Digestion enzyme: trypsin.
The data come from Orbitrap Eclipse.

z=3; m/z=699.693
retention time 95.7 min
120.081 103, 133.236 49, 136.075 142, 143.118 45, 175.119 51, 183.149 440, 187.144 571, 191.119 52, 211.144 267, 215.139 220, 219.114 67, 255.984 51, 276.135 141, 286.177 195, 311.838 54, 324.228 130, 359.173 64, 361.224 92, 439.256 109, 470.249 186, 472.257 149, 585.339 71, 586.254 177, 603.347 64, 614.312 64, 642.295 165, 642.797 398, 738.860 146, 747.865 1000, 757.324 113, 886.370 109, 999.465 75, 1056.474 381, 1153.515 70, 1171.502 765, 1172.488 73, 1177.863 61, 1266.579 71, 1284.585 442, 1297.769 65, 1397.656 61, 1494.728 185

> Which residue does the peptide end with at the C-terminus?
R, that is, arginine.

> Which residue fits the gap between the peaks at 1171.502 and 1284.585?
That is a gap of 113.083, so it matches leucine or isoleucine (L/I) (residue mass 113.084).

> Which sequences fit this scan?
TLAFGIPIIN(deam)GLEDGDHSAR
Probability: 99%

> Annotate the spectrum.
175.12: y1, 470.25: y4, 642.30: y6, 757.32: y7, 886.37: y8, 1056.47: y10, 1171.50: y11, 586.25: y11^2+, 1284.59: y12, 642.80: y12^2+, 1494.73: y14, 747.87: y14^2+, 215.14: b2, 286.18: b3, 603.35: b6, 1266.58: y12-H2O, 738.86: y14-H2O^2+, 472.26: b5-H2O, 585.34: b6-H2O, 187.14: a2, 183.15: internal-IP-CO, 191.12: internal-AF-CO, 211.14: internal-IP, 219.11: internal-AF, 276.14: internal-AFG, 324.23: internal-IPI, 439.26: internal-PIIN(deam), 120.08: imm. F

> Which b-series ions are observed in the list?
b2, b3 and b6.